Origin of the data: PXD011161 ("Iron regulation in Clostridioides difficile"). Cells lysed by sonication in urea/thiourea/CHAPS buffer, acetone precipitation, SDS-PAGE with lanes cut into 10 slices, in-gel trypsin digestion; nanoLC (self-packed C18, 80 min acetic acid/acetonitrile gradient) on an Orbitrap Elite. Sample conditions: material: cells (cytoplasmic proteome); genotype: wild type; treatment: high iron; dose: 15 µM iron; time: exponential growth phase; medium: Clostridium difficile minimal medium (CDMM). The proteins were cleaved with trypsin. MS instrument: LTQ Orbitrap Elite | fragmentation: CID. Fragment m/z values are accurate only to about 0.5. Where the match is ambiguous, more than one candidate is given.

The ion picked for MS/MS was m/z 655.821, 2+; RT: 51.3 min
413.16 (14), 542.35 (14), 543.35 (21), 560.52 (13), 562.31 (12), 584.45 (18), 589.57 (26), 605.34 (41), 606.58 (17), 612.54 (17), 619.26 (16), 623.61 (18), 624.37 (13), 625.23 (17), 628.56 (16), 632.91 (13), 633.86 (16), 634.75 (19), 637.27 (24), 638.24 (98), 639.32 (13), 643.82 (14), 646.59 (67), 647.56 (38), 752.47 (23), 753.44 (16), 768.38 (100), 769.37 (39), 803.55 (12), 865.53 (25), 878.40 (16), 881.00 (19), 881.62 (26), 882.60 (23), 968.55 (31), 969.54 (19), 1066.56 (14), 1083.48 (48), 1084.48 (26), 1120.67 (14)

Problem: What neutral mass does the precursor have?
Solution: With 1.00728 as the proton mass, (m/z − 1.00728) × 2 = 1309.627 Da.

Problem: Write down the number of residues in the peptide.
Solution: Residues: 11.

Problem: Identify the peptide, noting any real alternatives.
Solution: LNDSLYNSAWK, confident, 99%

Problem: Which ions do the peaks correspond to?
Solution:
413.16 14 b4-NH3
542.35 14 y9++
543.35 21 b5
560.52 13 unassigned
562.31 12 unassigned
584.45 18 unassigned
589.57 26 unassigned
605.34 41 y5
606.58 17 unassigned
612.54 17 unassigned
619.26 16 unassigned
623.61 18 unassigned
624.37 13 unassigned
625.23 17 unassigned
628.56 16 unassigned
632.91 13 unassigned
633.86 16 unassigned
634.75 19 unassigned
637.27 24 unassigned
638.24 98 unassigned
639.32 13 unassigned
643.82 14 unassigned
646.59 67 prec-H2O++
647.56 38 unassigned
752.47 23 unassigned
753.44 16 unassigned
768.38 100 y6
769.37 39 y6 isotope
803.55 12 unassigned
865.53 25 unassigned
878.40 16 unassigned
881.00 19 unassigned
881.62 26 y7
882.60 23 unassigned
968.55 31 y8
969.54 19 y8 isotope
1066.56 14 y9-NH3
1083.48 48 y9
1084.48 26 y9 isotope
1120.67 14 unassigned